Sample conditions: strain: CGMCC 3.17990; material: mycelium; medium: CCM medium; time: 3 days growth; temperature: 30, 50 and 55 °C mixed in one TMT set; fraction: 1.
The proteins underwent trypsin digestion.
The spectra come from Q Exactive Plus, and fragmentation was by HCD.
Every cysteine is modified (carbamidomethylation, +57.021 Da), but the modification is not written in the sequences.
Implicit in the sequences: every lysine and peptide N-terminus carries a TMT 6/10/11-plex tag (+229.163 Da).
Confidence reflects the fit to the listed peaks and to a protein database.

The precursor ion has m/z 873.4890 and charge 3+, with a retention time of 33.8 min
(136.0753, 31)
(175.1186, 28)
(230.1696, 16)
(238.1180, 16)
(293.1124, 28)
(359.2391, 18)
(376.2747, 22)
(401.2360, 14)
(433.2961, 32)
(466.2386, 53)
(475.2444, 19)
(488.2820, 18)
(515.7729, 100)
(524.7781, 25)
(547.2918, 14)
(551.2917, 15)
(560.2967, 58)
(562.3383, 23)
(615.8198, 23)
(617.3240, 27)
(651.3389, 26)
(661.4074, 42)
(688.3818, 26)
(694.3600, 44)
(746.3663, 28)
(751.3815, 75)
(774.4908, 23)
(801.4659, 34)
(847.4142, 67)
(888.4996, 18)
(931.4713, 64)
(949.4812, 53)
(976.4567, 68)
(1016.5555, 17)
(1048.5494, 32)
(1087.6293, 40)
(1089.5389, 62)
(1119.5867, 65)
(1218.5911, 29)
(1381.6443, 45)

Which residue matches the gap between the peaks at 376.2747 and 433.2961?
The difference is 57.0214, which corresponds to glycine (G), residue mass 57.0215.

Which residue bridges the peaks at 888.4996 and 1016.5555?
The separation is 128.0559, consistent with glutamine (Q) at residue mass 128.0586.

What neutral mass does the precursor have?
2617.445 Da, found by subtracting 1.00728 from the m/z and multiplying the difference by 3.

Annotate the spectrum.
y(4) at 661.4074, y(8) at 1087.6293, b(6) at 801.4659, y(2) at 433.2961, b(5) at 688.3818, y(3) at 562.3383, y(5) at 774.4908, y(1) at 376.2747, b(7) at 888.4996, b(8) at 1016.5555, whole tag at 230.1696

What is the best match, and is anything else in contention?
GSSINISQMTALVGQQIVEGK
Certainty: high, 99%
Not ruled out: none close

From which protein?
DNA-directed RNA polymerase subunit (CTHT_0058480, G0SCU7, Chaetomium thermophilum), residues 769 to 789.

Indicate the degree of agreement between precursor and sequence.
The calculated m/z is 873.4911, so the error is -2.4 ppm.

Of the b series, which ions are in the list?
b5, b6, b7 and b8.

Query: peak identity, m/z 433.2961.
The ion y(2) gives the peak at m/z 433.2961; it corresponds to the last 2 residues (GK), charge 1+.